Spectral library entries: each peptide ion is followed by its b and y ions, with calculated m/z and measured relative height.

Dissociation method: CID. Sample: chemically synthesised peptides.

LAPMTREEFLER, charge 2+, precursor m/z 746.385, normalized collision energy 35
-----
mz:654.324; intensity:100; ann:y10(2+)
mz:1317.651; intensity:87; ann:b11
mz:564.314; intensity:81; ann:y4
mz:928.456; intensity:67; ann:b8
mz:693.357; intensity:42; ann:y5
mz:822.399; intensity:33; ann:y6
mz:799.413; intensity:25; ann:b7
mz:689.843; intensity:23; ann:y11(2+)
mz:1188.608; intensity:19; ann:b10
mz:670.370; intensity:17; ann:b6
mz:1075.524; intensity:14; ann:b9
mz:417.246; intensity:7; ann:y3
mz:540.278; intensity:5; ann:y8(2+)
mz:400.210; intensity:5; ann:b7(2+)
mz:659.329; intensity:5; ann:b11(2+)
mz:489.754; intensity:4; ann:y7(2+)
mz:514.269; intensity:4; ann:b5
mz:413.222; intensity:3; ann:b4
mz:1079.548; intensity:3; ann:y8
mz:304.162; intensity:2; ann:y2
mz:1307.641; intensity:2; ann:y10
mz:978.500; intensity:1; ann:y7
mz:594.808; intensity:1; ann:b10(2+)
mz:538.266; intensity:1; ann:b9(2+)
mz:1210.589; intensity:1; ann:y9
mz:282.181; intensity:1; ann:b3
mz:1378.678; intensity:1; ann:y11
-----

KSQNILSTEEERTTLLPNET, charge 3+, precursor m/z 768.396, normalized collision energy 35
-----
mz:922.492; intensity:100; ann:b16(2+)
mz:865.950; intensity:42; ann:b15(2+)
mz:923.476; intensity:31; ann:y16(2+)
mz:460.204; intensity:19; ann:y4
mz:866.934; intensity:13; ann:y15(2+)
mz:573.288; intensity:12; ann:y5
mz:1028.039; intensity:3; ann:b18(2+)
mz:809.408; intensity:2; ann:b14(2+)
mz:686.372; intensity:2; ann:y6
mz:716.352; intensity:2; ann:y12(2+)
mz:1092.561; intensity:1; ann:b19(2+)
mz:810.392; intensity:1; ann:y14(2+)
mz:888.467; intensity:1; ann:y8
mz:363.151; intensity:1; ann:y3
mz:1044.526; intensity:1; ann:y18(2+)
mz:1044.568; intensity:1; ann:y9
mz:386.222; intensity:1; ann:b7(2+)
mz:758.884; intensity:1; ann:b13(2+)
mz:684.404; intensity:1; ann:b6
mz:571.320; intensity:1; ann:b5
mz:787.420; intensity:1; ann:y7
mz:249.108; intensity:1; ann:y2
mz:1130.569; intensity:1; ann:b10
mz:980.497; intensity:1; ann:y17(2+)
mz:587.309; intensity:1; ann:y10(2+)
mz:1001.526; intensity:1; ann:b9
mz:872.484; intensity:1; ann:b8
mz:1173.611; intensity:1; ann:y10
mz:1302.654; intensity:1; ann:y11
mz:458.236; intensity:1; ann:b4
mz:501.267; intensity:1; ann:b9(2+)
mz:344.193; intensity:1; ann:b3
mz:286.164; intensity:1; ann:b5(2+)
mz:1259.611; intensity:1; ann:b11
-----

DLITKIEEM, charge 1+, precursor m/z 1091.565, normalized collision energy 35
-----
mz:684.429; intensity:100; ann:b6
mz:942.514; intensity:94; ann:b8
mz:813.472; intensity:84; ann:b7
mz:750.370; intensity:35; ann:y6
mz:443.250; intensity:26; ann:b4
mz:571.345; intensity:22; ann:b5
mz:976.538; intensity:22; ann:y8
mz:649.323; intensity:19; ann:y5
mz:863.454; intensity:7; ann:y7
mz:342.202; intensity:6; ann:b3
mz:408.144; intensity:1; ann:y3
mz:521.228; intensity:1; ann:y4
-----

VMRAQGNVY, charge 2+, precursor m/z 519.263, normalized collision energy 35
-----
mz:428.727; intensity:100; ann:b8(2+)
mz:856.446; intensity:36; ann:b8
mz:586.313; intensity:16; ann:b5
mz:182.081; intensity:15; ann:y1
mz:757.377; intensity:14; ann:b7
mz:452.214; intensity:10; ann:y4
mz:281.150; intensity:9; ann:y2
mz:807.411; intensity:8; ann:y7
mz:379.192; intensity:6; ann:b7(2+)
mz:387.217; intensity:5; ann:b3
mz:651.310; intensity:3; ann:y6
mz:458.254; intensity:3; ann:b4
mz:231.116; intensity:2; ann:b2
mz:580.273; intensity:2; ann:y5
mz:643.334; intensity:2; ann:b6
mz:395.193; intensity:1; ann:y3
mz:404.209; intensity:1; ann:y7(2+)
mz:938.451; intensity:1; ann:y8
-----

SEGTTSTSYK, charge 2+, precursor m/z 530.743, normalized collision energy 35
-----
mz:844.405; intensity:100; ann:y8
mz:422.706; intensity:69; ann:y8(2+)
mz:217.082; intensity:32; ann:b2
mz:686.336; intensity:28; ann:y6
mz:498.256; intensity:21; ann:y4
mz:487.227; intensity:12; ann:y9(2+)
mz:787.383; intensity:11; ann:y7
mz:585.288; intensity:11; ann:y5
mz:375.151; intensity:10; ann:b4
mz:476.199; intensity:8; ann:b5
mz:397.208; intensity:6; ann:y3
mz:274.103; intensity:4; ann:b3
mz:914.374; intensity:4; ann:b9
mz:394.195; intensity:4; ann:y7(2+)
mz:310.176; intensity:4; ann:y2
mz:664.278; intensity:2; ann:b7
mz:751.310; intensity:1; ann:b8
mz:293.148; intensity:1; ann:y5(2+)
mz:973.447; intensity:1; ann:y9
-----

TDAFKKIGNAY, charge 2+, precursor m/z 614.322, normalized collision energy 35
-----
mz:506.285; intensity:100; ann:y9(2+)
mz:665.362; intensity:31; ann:y6
mz:793.457; intensity:30; ann:y7
mz:288.119; intensity:21; ann:b3
mz:217.082; intensity:18; ann:b2
mz:470.766; intensity:15; ann:y8(2+)
mz:940.525; intensity:13; ann:y8
mz:523.785; intensity:13; ann:b10(2+)
mz:804.461; intensity:12; ann:b7
mz:563.798; intensity:10; ann:y10(2+)
mz:435.187; intensity:8; ann:b4
mz:1011.562; intensity:6; ann:y9
mz:537.267; intensity:6; ann:y5
mz:691.377; intensity:5; ann:b6
mz:488.267; intensity:5; ann:b9(2+)
mz:397.232; intensity:5; ann:y7(2+)
mz:253.118; intensity:4; ann:y2
mz:424.183; intensity:4; ann:y4
mz:861.483; intensity:3; ann:b8
mz:975.526; intensity:2; ann:b9
mz:182.081; intensity:1; ann:y1
mz:367.161; intensity:1; ann:y3
mz:1046.563; intensity:1; ann:b10
mz:346.192; intensity:1; ann:b6(2+)
mz:402.734; intensity:1; ann:b7(2+)
mz:431.245; intensity:1; ann:b8(2+)
mz:333.184; intensity:1; ann:y6(2+)
mz:1126.589; intensity:1; ann:y10
mz:282.145; intensity:1; ann:b5(2+)
-----

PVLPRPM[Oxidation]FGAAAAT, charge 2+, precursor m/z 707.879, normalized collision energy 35
-----
mz:648.350; intensity:100; ann:b13(2+)
mz:612.832; intensity:80; ann:b12(2+)
mz:577.313; intensity:27; ann:b11(2+)
mz:1105.546; intensity:17; ann:y11
mz:541.794; intensity:8; ann:b10(2+)
mz:609.819; intensity:8; ann:y12(2+)
mz:563.366; intensity:7; ann:b5
mz:1153.619; intensity:6; ann:b11
mz:310.213; intensity:6; ann:b3
mz:1082.582; intensity:5; ann:b10
mz:1224.656; intensity:5; ann:b12
mz:1218.630; intensity:4; ann:y12
mz:553.277; intensity:3; ann:y11(2+)
mz:954.523; intensity:2; ann:b8
mz:807.455; intensity:2; ann:b7
mz:852.392; intensity:2; ann:y9
mz:1011.544; intensity:1; ann:b9
mz:477.765; intensity:1; ann:b8(2+)
mz:608.304; intensity:1; ann:y7
mz:1295.693; intensity:1; ann:b13
mz:506.276; intensity:1; ann:b9(2+)
mz:333.177; intensity:1; ann:y4
mz:461.235; intensity:1; ann:y6
mz:1008.493; intensity:1; ann:y10
mz:262.140; intensity:1; ann:y3
mz:407.265; intensity:1; ann:b4
mz:659.353; intensity:1; ann:y13(2+)
mz:404.214; intensity:1; ann:y5
mz:404.231; intensity:1; ann:b7(2+)
mz:1317.698; intensity:1; ann:y13
mz:660.419; intensity:1; ann:b6
mz:755.339; intensity:1; ann:y8
-----

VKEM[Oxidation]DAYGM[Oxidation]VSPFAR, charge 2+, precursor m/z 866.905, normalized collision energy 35
-----
mz:577.309; intensity:100; ann:y5
mz:1114.535; intensity:99; ann:y10
mz:490.277; intensity:94; ann:y4
mz:880.435; intensity:79; ann:y8
mz:619.276; intensity:71; ann:b5
mz:1043.498; intensity:70; ann:y9
mz:817.371; intensity:63; ann:y14(2+)
mz:853.376; intensity:38; ann:b7
mz:676.378; intensity:34; ann:y6
mz:1243.533; intensity:33; ann:b11
mz:1229.562; intensity:29; ann:y11
mz:1156.501; intensity:29; ann:b10
mz:1505.640; intensity:27; ann:y13
mz:823.413; intensity:24; ann:y7
mz:690.313; intensity:19; ann:b6
mz:1376.597; intensity:17; ann:y12
mz:357.213; intensity:14; ann:b3
mz:1057.433; intensity:10; ann:b9
mz:1558.692; intensity:10; ann:b14
mz:910.398; intensity:9; ann:b8
mz:1487.655; intensity:9; ann:b13
mz:504.249; intensity:5; ann:b4
mz:522.253; intensity:5; ann:y9(2+)
mz:615.285; intensity:4; ann:y11(2+)
mz:393.224; intensity:4; ann:y3
mz:622.270; intensity:3; ann:b11(2+)
mz:744.331; intensity:3; ann:b13(2+)
mz:779.849; intensity:2; ann:b14(2+)
mz:529.220; intensity:1; ann:b9(2+)
mz:246.156; intensity:1; ann:y2
mz:455.702; intensity:1; ann:b8(2+)
mz:688.802; intensity:1; ann:y12(2+)
mz:427.192; intensity:1; ann:b7(2+)
mz:412.210; intensity:1; ann:y7(2+)
mz:1340.586; intensity:1; ann:b12
mz:670.797; intensity:1; ann:b12(2+)
-----

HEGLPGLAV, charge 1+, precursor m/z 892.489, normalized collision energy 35
-----
mz:456.282; intensity:100; ann:y5
mz:775.410; intensity:95; ann:b8
mz:704.373; intensity:81; ann:b7
mz:437.214; intensity:57; ann:b4
mz:591.289; intensity:10; ann:b6
mz:569.366; intensity:7; ann:y6
mz:626.387; intensity:7; ann:y7
mz:324.130; intensity:7; ann:b3
mz:534.267; intensity:6; ann:b5
mz:755.430; intensity:6; ann:y8
mz:267.109; intensity:5; ann:b2
mz:302.207; intensity:1; ann:y3
mz:359.229; intensity:1; ann:y4
-----

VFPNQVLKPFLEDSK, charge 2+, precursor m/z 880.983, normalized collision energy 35
-----
mz:757.914; intensity:100; ann:y13(2+)
mz:835.420; intensity:20; ann:y7
mz:1076.599; intensity:10; ann:y9
mz:963.515; intensity:9; ann:y8
mz:831.448; intensity:8; ann:y14(2+)
mz:1527.821; intensity:5; ann:b13
mz:1175.667; intensity:5; ann:y10
mz:798.451; intensity:4; ann:b7
mz:685.367; intensity:4; ann:b6
mz:1514.821; intensity:3; ann:y13
mz:652.366; intensity:2; ann:y11(2+)
mz:709.388; intensity:2; ann:y12(2+)
mz:926.546; intensity:2; ann:b8
mz:349.172; intensity:2; ann:y3
mz:1283.751; intensity:2; ann:b11
mz:1412.794; intensity:1; ann:b12
mz:591.298; intensity:1; ann:y5
mz:478.214; intensity:1; ann:y4
mz:1303.726; intensity:1; ann:y11
mz:586.298; intensity:1; ann:b5
mz:1417.769; intensity:1; ann:y12
mz:1170.667; intensity:1; ann:b10
mz:738.367; intensity:1; ann:y6
mz:764.414; intensity:1; ann:b13(2+)
mz:807.930; intensity:1; ann:b14(2+)
mz:1614.853; intensity:1; ann:b14
mz:458.240; intensity:1; ann:b4
mz:642.379; intensity:1; ann:b11(2+)
mz:588.337; intensity:1; ann:y10(2+)
mz:1023.599; intensity:1; ann:b9
mz:585.837; intensity:1; ann:b10(2+)
mz:512.303; intensity:1; ann:b9(2+)
mz:344.197; intensity:1; ann:b3
mz:482.261; intensity:1; ann:y8(2+)
mz:247.144; intensity:1; ann:b2
mz:418.213; intensity:1; ann:y7(2+)
-----

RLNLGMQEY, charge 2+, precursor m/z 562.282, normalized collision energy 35
-----
mz:471.745; intensity:100; ann:b8(2+)
mz:942.483; intensity:73; ann:b8
mz:813.440; intensity:59; ann:b7
mz:685.381; intensity:54; ann:b6
mz:554.341; intensity:44; ann:b5
mz:439.182; intensity:27; ann:y3
mz:497.319; intensity:26; ann:b4
mz:182.081; intensity:22; ann:y1
mz:384.235; intensity:15; ann:b3
mz:311.124; intensity:14; ann:y2
mz:627.244; intensity:12; ann:y5
mz:740.328; intensity:11; ann:y6
mz:407.224; intensity:7; ann:b7(2+)
mz:270.192; intensity:6; ann:b2
mz:854.371; intensity:5; ann:y7
mz:570.223; intensity:2; ann:y4
mz:343.194; intensity:2; ann:b6(2+)
mz:277.674; intensity:1; ann:b5(2+)
mz:249.163; intensity:1; ann:b4(2+)
mz:967.455; intensity:1; ann:y8
-----

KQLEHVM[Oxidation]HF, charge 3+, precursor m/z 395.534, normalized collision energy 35
-----
mz:510.258; intensity:100; ann:b8(2+)
mz:166.086; intensity:72; ann:y1
mz:528.750; intensity:54; ann:y8(2+)
mz:318.677; intensity:38; ann:b5(2+)
mz:464.721; intensity:37; ann:y7(2+)
mz:549.249; intensity:35; ann:y4
mz:343.658; intensity:30; ann:y5(2+)
mz:450.181; intensity:28; ann:y3
mz:129.084; intensity:23; ann:b2(2+)
mz:275.128; intensity:13; ann:y4(2+)
mz:303.145; intensity:11; ann:y2
mz:636.346; intensity:9; ann:b5
mz:499.287; intensity:9; ann:b4
mz:441.729; intensity:7; ann:b7(2+)
mz:257.161; intensity:4; ann:b2
mz:686.308; intensity:4; ann:y5
mz:408.179; intensity:3; ann:y6(2+)
mz:370.245; intensity:3; ann:b3
mz:815.350; intensity:3; ann:y6
mz:882.450; intensity:3; ann:b7
mz:735.415; intensity:2; ann:b6
mz:185.626; intensity:1; ann:b3(2+)
mz:152.076; intensity:1; ann:y2(2+)
mz:250.147; intensity:1; ann:b4(2+)
mz:928.435; intensity:1; ann:y7
-----

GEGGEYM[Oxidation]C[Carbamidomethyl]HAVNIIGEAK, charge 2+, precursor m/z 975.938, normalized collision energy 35
-----
mz:882.906; intensity:100; ann:y16(2+)
mz:744.425; intensity:59; ann:y7
mz:1207.451; intensity:46; ann:b11
mz:914.531; intensity:45; ann:y9
mz:1547.662; intensity:40; ann:b14
mz:843.493; intensity:39; ann:y8
mz:761.363; intensity:38; ann:y13(2+)
mz:1051.589; intensity:34; ann:y10
mz:404.214; intensity:31; ann:y4
mz:1211.620; intensity:28; ann:y11
mz:1434.578; intensity:28; ann:b13
mz:517.298; intensity:26; ann:y5
mz:1733.726; intensity:19; ann:b16
mz:1037.345; intensity:19; ann:b9
mz:1108.382; intensity:18; ann:b10
mz:854.395; intensity:16; ann:y15(2+)
mz:902.885; intensity:15; ann:b17(2+)
mz:1358.656; intensity:14; ann:y12
mz:1321.494; intensity:13; ann:b12
mz:630.382; intensity:13; ann:y6
mz:867.367; intensity:12; ann:b16(2+)
mz:825.884; intensity:8; ann:y14(2+)
mz:774.334; intensity:8; ann:b14(2+)
mz:900.286; intensity:8; ann:b8
mz:1604.683; intensity:7; ann:b15
mz:1521.719; intensity:6; ann:y13
mz:947.427; intensity:5; ann:y17(2+)
mz:717.792; intensity:5; ann:b13(2+)
mz:740.256; intensity:4; ann:b7
mz:661.250; intensity:3; ann:b12(2+)
mz:802.845; intensity:3; ann:b15(2+)
mz:593.220; intensity:3; ann:b6
mz:1804.763; intensity:2; ann:b17
mz:347.193; intensity:2; ann:y3
mz:554.695; intensity:2; ann:b10(2+)
mz:526.298; intensity:1; ann:y10(2+)
mz:606.314; intensity:1; ann:y11(2+)
mz:430.157; intensity:1; ann:b5
mz:519.176; intensity:1; ann:b9(2+)
mz:604.229; intensity:1; ann:b11(2+)
mz:1707.783; intensity:1; ann:y15
mz:301.114; intensity:1; ann:b4
mz:1650.761; intensity:1; ann:y14
-----